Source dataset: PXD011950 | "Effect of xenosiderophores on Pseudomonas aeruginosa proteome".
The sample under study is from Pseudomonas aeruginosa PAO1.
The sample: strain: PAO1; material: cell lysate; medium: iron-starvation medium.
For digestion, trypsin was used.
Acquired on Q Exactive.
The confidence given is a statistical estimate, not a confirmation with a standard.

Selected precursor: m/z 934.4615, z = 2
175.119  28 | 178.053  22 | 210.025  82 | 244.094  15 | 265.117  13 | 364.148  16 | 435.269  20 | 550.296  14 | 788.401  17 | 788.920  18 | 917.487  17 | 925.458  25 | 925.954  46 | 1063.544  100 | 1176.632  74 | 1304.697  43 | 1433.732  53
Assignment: EYAAEQIEGQKADFIR, 99%
Mods: none; Elemental formula: C82H126N22O28; Mass error: -1.5 ppm; Share of listed intensity explained: 77%; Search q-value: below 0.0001; Protein's organism: Pseudomonas aeruginosa; Neutral mass: 1866.908 Da
Fragment annotation: {"y(1)+": 175.119, "a(2)+": 265.117, "b(3)+": 364.148, "y(3)+": 435.269, "y(4)+": 550.296, "y(14)++": 788.401, "y(8)-NH3+": 917.487, "precursor-H2O++": 925.458, "precursor-NH3++": 925.954, "y(9)+": 1063.544, "y(10)+": 1176.632, "y(11)+": 1304.697, "y(12)+": 1433.732}